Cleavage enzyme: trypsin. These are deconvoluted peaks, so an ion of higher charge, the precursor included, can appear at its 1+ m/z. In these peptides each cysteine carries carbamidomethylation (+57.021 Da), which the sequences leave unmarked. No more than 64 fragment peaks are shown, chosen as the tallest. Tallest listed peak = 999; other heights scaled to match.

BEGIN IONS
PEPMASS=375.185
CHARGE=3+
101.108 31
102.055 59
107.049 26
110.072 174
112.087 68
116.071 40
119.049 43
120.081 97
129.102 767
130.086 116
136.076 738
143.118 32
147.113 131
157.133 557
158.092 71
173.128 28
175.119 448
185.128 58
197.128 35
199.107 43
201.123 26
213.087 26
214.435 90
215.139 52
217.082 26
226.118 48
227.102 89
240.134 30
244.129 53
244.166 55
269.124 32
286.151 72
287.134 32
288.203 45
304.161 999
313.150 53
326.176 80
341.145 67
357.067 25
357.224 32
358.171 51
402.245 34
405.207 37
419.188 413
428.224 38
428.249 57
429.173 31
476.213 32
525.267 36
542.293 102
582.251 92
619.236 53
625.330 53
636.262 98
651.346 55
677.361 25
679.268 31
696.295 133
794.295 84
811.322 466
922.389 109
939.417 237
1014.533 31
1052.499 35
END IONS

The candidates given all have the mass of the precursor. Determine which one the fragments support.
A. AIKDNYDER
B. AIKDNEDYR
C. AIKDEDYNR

A, AIKDNYDER. Ion matches (b and y): 11 for A, 9 for B and 7 for C.

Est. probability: 99%
Fragment matches:
101.108  imm. K
102.055  imm. E
112.087  imm. R-NH3
136.076  imm. Y
157.133  a2
158.092  y1-NH3
175.119  y1
185.128  b2
244.129  int(KD)
286.151  y2-H2O
287.134  y2-NH3
304.161  y2
358.171  int(KDN)
419.188  y3
428.249  b4
525.267  b5-NH3
542.293  b5
582.251  y4
679.268  y5-NH3
696.295  y5
794.295  y6-NH3
811.322  y6
922.389  y7-NH3
939.417  y7
1052.499  y8